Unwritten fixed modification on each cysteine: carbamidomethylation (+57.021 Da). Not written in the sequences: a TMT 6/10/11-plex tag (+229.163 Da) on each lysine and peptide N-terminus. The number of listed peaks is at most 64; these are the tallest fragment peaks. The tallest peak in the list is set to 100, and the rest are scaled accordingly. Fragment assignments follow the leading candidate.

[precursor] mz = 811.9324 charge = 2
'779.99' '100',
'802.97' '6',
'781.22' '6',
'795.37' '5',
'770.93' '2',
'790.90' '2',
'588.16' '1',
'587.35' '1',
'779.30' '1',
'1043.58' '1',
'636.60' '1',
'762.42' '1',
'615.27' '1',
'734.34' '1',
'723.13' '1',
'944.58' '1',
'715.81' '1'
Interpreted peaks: prec-H2O(2+) at 802.97
Match: SQAVM[Oxidation]LSNVMAAR 0.60

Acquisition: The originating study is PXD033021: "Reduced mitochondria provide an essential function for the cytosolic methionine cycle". Species of origin: Paratrimastix pyriformis. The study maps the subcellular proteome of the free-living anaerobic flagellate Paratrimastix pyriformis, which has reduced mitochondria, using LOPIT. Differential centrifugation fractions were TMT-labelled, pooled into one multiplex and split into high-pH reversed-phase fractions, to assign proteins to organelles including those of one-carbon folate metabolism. enzyme=trypsin. Measured on Orbitrap Fusion (CID). MS2 resolution: low (0.5 m/z tolerance).